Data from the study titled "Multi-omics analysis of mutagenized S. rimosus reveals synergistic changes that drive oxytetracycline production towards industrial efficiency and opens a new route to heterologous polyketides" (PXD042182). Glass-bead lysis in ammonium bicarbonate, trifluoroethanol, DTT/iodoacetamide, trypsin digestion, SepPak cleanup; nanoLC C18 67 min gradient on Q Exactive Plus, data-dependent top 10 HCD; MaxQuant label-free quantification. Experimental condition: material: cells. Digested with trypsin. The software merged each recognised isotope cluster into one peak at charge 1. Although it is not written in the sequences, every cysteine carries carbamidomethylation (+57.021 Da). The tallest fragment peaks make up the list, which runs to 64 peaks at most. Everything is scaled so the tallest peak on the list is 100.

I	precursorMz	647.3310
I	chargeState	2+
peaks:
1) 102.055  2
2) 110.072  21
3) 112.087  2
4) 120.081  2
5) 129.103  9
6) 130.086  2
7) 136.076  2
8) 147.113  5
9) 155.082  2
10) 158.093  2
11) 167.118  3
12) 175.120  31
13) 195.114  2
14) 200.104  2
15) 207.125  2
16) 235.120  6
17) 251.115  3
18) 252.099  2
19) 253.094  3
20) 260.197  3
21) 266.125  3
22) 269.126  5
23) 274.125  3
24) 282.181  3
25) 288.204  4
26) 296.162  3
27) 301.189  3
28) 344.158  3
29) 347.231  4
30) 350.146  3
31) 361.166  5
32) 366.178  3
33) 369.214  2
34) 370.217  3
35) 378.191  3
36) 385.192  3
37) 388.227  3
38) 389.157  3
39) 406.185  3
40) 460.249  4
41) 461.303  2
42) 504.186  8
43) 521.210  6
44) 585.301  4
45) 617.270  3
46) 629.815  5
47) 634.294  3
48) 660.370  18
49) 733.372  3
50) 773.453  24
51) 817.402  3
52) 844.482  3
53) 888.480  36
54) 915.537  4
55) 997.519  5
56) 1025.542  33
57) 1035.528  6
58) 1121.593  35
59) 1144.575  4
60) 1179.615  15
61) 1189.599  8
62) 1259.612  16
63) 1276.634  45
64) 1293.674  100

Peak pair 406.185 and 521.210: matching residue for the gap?
A residue mass of 115.027, that of aspartate (D), matches the observed gap of 115.025.

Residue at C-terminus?
It is arginine (R).

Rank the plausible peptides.
NGPHDLVTVADR (very strong, 99%)

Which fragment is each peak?
110.07 imm. H, 112.09 imm. R-NH3, 155.08 internal GP, 158.09 y1-NH3, 175.12 y1, 207.13 internal PH-CO, 235.12 internal PH, 251.12 b3-H2O, 252.10 b3-NH3, 253.09 internal HD, 269.13 b3, 344.16 y3-NH3, 350.15 internal PHD, 366.18 internal HDL, 378.19 a4, 389.16 b4-NH3, 406.19 b4, 460.25 y4, 504.19 b5-NH3, 521.21 b5, 617.27 b6-NH3, 634.29 b6, 660.37 y6, 773.45 y7, 888.48 y8, 1025.54 y9, 1179.62 y11

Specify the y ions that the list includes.
y1, y4, y6, y7, y8, y9 and y11.

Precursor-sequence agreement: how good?
The mass error is +0.1 ppm, as the calculated m/z is 647.3309.

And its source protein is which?
inositol-phosphate phosphatase (suhB1, A0ABY3YVV2), residues 64 to 75.

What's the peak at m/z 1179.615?
Assignment for m/z 1179.615: y11, i.e. the last 11 residues (GPHDLVTVADR), charge 1+.